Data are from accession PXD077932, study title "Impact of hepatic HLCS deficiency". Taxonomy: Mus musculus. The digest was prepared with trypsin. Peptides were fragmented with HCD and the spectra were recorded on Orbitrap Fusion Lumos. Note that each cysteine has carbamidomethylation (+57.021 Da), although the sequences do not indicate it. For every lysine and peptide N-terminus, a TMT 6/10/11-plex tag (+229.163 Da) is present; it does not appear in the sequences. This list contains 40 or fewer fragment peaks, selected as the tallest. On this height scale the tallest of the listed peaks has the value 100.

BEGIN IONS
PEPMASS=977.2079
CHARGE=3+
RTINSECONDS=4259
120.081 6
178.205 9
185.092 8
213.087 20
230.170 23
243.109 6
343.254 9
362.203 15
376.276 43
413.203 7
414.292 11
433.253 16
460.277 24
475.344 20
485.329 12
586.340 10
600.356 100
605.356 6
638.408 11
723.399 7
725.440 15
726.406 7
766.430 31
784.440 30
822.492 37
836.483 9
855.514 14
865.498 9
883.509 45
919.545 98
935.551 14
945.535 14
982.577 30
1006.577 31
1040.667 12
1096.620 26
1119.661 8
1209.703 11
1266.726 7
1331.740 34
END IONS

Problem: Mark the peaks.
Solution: 376.276: y1 +K | 475.344: y2 +V | 638.408: y3 +Y | 725.440: y4 +S | 822.492: y5 +P | 919.545: y6 +P | 460.277: y6(2+) | 1006.577: y7 +S | 1119.661: y8 +I | 1331.740: y10 +PD | 343.254: b1 +L | 414.292: b2 +A | 485.329: b3 +A | 600.356: b4 +D | 784.440: b6 +PS | 883.509: b7 +V | 982.577: b8 +V | 1096.620: b9 +N | 1209.703: b10 +L | 1266.726: b11 +G | 766.430: b6-H2O | 865.498: b7-H2O | 855.514: a7 | 185.092: int PS | 213.087: int DP | 243.109: int GQG | 413.203: int PDIS | 120.081: imm(F) | 230.170: intact tag

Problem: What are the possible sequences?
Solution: LAADPSVVNLGQGFPDISPPSYVK (confidence 0.99)

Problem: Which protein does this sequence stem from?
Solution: Kynurenine--oxoglutarate transaminase 3 (Kyat3, Q71RI9), residues 60 to 83.